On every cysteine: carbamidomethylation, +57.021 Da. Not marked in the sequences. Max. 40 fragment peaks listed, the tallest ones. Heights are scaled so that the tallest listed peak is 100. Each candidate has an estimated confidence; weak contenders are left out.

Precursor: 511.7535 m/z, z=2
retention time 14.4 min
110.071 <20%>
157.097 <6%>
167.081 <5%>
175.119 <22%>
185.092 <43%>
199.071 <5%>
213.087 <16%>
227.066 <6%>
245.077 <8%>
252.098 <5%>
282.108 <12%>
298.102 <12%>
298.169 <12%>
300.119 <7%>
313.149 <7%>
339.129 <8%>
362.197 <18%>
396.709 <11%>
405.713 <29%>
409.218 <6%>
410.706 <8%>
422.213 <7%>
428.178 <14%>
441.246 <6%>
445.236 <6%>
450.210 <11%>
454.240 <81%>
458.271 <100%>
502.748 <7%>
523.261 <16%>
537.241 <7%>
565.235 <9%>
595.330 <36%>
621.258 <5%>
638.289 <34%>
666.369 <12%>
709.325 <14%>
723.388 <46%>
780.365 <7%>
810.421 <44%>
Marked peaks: [(175.12, "y1"), (458.27, "y4"), (595.33, "y5"), (298.17, "y5^2"), (666.37, "y6"), (723.39, "y7"), (362.20, "y7^2"), (810.42, "y8"), (405.71, "y8^2"), (454.24, "y9^2"), (213.09, "b2"), (300.12, "b3"), (428.18, "b5"), (565.24, "b6"), (441.25, "y4-NH3"), (396.71, "y8-H2O^2"), (445.24, "y9-H2O^2"), (282.11, "b3-H2O"), (339.13, "b4-H2O"), (185.09, "a2"), (537.24, "a6"), (502.75, "prec-H2O^2"), (313.15, "PSGA internal"), (450.21, "PSGAH internal"), (110.07, "imm. H")]
Interpretation: DPSGAHPSVR
Probability correct: 0.99
Modifications: none
Chemical formula: C42H67N15O15
Monoisotopic mass: 1021.4941 Da
Precursor mass error: -1.6 ppm
Explained intensity: 80%
Bonds covered: 7 of 9
Organism: Mus musculus
Neutral mass: 1021.492 Da
Order not shown by the fragments: P7-V9

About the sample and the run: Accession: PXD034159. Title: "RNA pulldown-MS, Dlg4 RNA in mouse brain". Organism(s): Mus musculus. Conditions of this sample: material: brain lysate; extract: RNA pulldown eluate (biotin elution). Digestion: trypsin. Acquisition instrument: Q Exactive HF.